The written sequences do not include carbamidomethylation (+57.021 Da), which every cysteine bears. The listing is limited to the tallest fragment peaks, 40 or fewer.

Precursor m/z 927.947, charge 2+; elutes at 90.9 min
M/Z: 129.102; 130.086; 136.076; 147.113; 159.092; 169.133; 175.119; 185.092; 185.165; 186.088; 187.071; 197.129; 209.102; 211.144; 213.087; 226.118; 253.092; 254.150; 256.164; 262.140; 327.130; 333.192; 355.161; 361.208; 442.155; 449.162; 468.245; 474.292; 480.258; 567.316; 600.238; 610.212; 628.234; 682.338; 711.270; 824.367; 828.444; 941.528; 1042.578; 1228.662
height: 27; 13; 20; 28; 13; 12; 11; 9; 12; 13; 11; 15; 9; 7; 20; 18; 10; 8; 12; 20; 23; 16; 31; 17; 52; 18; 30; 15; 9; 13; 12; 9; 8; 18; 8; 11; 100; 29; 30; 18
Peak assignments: 129.102 (y1-H2O), 130.086 (y1-NH3), 147.113 (y1), 159.092 (Imm-W), 185.092 (int PD-CO), 186.088 (b2), 211.144 (int LP), 213.087 (int PD), 226.118 (int PQ), 262.140 (y2), 327.130 (int NPD), 355.161 (int PQE), 361.208 (y3), 442.155 (int PDND), 468.245 (int LPQE), 474.292 (y4), 567.316 (int PQEIV), 610.212 (b6-NH3), 628.234 (int PDNDW), 682.338 (int PQEIVD), 828.444 (y7), 941.528 (y8), 1042.578 (y9), 1228.662 (y10)
Best hit: ANPDNDWTLPQEIVDK - secure, 99%
Mods: none
Formula: C81H123N21O29
Theoretical neutral mass: 1853.8796 Da
Matched intensity: 74%
Backbone bonds with an ion: 9 of 15
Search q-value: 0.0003
Measured neutral mass: 1853.879 Da

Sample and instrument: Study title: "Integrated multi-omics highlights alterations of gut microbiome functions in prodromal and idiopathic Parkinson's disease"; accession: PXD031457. The peptides come from proteins digested with trypsin. These spectra were measured on Q Exactive HF.